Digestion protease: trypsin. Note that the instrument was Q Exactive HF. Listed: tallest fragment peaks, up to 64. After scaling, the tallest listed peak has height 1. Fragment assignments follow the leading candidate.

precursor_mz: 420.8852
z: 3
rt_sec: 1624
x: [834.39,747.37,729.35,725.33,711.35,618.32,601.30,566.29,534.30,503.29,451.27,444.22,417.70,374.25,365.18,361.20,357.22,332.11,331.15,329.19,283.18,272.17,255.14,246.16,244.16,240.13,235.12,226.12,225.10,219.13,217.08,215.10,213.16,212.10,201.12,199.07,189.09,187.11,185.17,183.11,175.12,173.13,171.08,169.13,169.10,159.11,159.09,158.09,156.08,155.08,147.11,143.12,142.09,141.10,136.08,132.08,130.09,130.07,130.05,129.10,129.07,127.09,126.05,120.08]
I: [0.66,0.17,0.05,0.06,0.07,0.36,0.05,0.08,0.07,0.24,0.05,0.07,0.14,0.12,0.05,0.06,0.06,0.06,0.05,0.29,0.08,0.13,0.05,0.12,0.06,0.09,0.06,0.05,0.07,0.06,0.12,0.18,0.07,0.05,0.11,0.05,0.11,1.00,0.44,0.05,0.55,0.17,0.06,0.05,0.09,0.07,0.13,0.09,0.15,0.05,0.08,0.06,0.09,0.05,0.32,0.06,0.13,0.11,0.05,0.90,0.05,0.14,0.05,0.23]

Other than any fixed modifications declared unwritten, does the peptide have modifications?
Nope.

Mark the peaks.
mz,ion
158.09,y1-NH3
175.12,y1
185.17,a2
213.16,b2
246.16,y2
332.11,int(SED)
357.22,y3-NH3
365.18,y6-H2O 2+
374.25,y3
417.70,y7 2+
503.29,y4
601.30,y5-NH3
618.32,y5
729.35,y6-H2O
747.37,y6
834.39,y7

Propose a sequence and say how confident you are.
LVDVSEDEKAR
Certainty: 99%

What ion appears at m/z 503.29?
m/z 503.29 is y4: the last 4 residues (EKAR), charge 1+.

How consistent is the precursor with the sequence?
The calculated m/z equals 420.8859; accordingly, the error equals -1.6 ppm.